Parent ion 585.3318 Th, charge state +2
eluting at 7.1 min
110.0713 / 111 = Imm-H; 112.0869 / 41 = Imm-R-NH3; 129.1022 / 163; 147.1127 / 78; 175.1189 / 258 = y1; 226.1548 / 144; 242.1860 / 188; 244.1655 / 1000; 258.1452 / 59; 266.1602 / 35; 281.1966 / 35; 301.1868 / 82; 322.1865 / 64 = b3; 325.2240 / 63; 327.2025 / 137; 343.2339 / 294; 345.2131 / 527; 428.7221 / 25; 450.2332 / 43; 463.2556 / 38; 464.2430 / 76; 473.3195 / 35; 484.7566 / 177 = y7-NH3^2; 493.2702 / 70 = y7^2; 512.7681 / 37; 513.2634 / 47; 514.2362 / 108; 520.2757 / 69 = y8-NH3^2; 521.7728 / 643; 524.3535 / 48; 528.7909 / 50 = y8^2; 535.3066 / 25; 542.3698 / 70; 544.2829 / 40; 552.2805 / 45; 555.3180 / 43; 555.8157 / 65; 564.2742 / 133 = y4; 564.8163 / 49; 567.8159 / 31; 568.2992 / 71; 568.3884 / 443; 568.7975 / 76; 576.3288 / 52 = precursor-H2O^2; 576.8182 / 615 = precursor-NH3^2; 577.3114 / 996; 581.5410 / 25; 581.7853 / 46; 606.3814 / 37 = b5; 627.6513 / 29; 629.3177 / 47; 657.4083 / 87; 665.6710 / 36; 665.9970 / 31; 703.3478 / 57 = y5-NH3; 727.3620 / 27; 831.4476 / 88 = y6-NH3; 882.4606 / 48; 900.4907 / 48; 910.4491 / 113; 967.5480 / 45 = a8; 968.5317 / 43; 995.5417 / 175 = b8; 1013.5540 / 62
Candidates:
1) LAHKRPYER, probability 0.99
Modified residues: none | Calculated monoisotopic mass: 1168.6465 Da | Error: +2.2 ppm | Explained intensity: 24% | Cleavages seen: 5 of 8 | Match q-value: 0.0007 | Protein: Type I restriction enzyme endonuclease subunit (Amuc_1913, B2UNL0) | Position in protein: 651-659 | Precursor neutral mass: 1168.649 Da

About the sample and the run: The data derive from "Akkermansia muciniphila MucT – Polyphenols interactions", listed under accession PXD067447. This sample is of Akkermansia muciniphila ATCC BAA-835 origin. Sample details: strain: MucT (ATCC BAA-835); material: cells; medium: basal medium; treatment: vehicle control; time: 21 h. Digestion enzyme: trypsin. Spectra were recorded on Orbitrap Exploris 480 using HCD fragmentation.